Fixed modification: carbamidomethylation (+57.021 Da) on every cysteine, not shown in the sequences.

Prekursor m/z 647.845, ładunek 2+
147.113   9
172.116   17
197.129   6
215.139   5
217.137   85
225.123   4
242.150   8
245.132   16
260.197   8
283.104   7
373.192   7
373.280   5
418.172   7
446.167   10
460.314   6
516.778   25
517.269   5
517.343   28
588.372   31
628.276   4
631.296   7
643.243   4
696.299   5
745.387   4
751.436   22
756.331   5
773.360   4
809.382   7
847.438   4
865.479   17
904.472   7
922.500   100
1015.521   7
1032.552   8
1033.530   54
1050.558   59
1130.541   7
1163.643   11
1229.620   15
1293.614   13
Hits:
* MLQGNYAGSLLK (near certain, 99%)
Modifications: none | Observed mass: 1293.675 Da | Order taken from the database: A7-G8
Annotated peaks: 147.113 (y1), 217.137 (a2), 242.150 (internal LQ), 245.132 (b2), 260.197 (y2), 373.192 (b3), 373.280 (y3), 460.314 (y4), 516.778 (y10-H2O²⁺), 517.269 (y10-NH3²⁺), 588.372 (y6), 751.436 (y7), 865.479 (y8), 922.500 (y9), 1032.552 (y10-H2O), 1033.530 (y10-NH3), 1050.558 (y10), 1163.643 (y11)

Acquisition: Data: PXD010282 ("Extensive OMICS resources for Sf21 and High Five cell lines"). The study's record names Spodoptera frugiperda and Trichoplusia ni. Protease for the digest: trypsin. Charge deconvolution was applied to those fragments whose charge was readable.